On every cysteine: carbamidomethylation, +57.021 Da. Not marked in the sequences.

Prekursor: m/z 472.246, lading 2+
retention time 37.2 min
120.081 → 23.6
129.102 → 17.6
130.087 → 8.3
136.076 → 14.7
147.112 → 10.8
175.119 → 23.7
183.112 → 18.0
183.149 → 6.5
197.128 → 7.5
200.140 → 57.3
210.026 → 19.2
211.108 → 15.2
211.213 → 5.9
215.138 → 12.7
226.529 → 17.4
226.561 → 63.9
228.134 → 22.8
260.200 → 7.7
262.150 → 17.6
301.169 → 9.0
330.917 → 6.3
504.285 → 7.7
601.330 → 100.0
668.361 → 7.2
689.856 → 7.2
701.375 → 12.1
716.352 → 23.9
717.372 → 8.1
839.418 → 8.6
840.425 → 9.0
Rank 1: NLDPLESR
Confidence in the match: 99%
PTMs: none
Calculated monoisotopic mass: 942.4771 Da
Share of listed intensity explained: 47%
Backbone bonds with an ion: 4 of 7
Observed mass: 942.477 Da
Fragment annotation: 175.119 is y1 | 262.150 is y2 | 601.330 is y5 | 301.169 is y5²⁺ | 716.352 is y6 | 228.134 is b2 | 211.108 is b2-NH3 | 200.140 is a2

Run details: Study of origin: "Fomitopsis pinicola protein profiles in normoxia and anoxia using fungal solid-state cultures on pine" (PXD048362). The sample was taken from Fomitopsis pinicola. Peptides were generated by digestion with trypsin. Recorded on Orbitrap Exploris 480.